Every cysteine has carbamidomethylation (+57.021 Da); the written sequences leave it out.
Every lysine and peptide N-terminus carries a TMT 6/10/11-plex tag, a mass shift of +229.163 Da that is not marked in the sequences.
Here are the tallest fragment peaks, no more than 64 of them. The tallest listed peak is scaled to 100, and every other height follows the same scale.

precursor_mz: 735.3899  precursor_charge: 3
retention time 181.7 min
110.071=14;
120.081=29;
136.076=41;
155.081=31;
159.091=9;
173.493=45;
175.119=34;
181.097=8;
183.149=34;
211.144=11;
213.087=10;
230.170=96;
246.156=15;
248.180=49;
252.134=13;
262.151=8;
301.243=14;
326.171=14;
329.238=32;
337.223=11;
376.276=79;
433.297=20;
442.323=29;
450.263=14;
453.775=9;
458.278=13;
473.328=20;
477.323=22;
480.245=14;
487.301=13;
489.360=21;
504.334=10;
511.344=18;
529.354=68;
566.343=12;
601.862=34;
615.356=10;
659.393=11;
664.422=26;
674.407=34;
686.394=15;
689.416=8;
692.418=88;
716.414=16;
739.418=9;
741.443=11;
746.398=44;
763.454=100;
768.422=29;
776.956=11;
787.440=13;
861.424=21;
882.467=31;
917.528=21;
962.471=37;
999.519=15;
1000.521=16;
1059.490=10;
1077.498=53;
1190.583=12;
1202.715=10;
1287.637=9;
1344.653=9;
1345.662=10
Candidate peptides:
- VLSYAPGPLDTDMQQIAR (99%)
Mods: only the fixed ones
Chemical formula: C94[13C]4H159N24[15N]O30S
Theoretical neutral mass: 2203.1510 Da
Error: -1.4 ppm
Share of listed intensity explained: 60%
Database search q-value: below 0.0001
Interpreted peaks: 763.45 -> b5; 230.17 -> tag ion; 692.42 -> b4; 529.35 -> b3; 1077.50 -> y9; 746.40 -> y6; 136.08 -> Y immonium; 962.47 -> y8; 175.12 -> y1; 674.41 -> b4-H2O; 183.15 -> internal-PL-CO; 329.24 -> b1; 155.08 -> internal-PG; 442.32 -> b2; 664.42 -> a4; 917.53 -> b7; 861.42 -> y7; 511.34 -> b3-H2O; 246.16 -> y2; 301.24 -> a1; 480.25 -> internal-PGPLD; 326.17 -> internal-PLD; 252.13 -> internal-PGP; 487.30 -> y4; 1190.58 -> y10; 211.14 -> internal-PL; 615.36 -> y5; 1345.66 -> y12 M+1; 1059.49 -> y9-H2O; 1287.64 -> y11; 1344.65 -> y12

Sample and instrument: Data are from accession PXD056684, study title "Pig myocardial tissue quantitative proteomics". Sample from Sus scrofa domesticus. The sample: strain: Large White; material: myocardial tissue. Cleaved with trypsin. Setup: Orbitrap Fusion, HCD.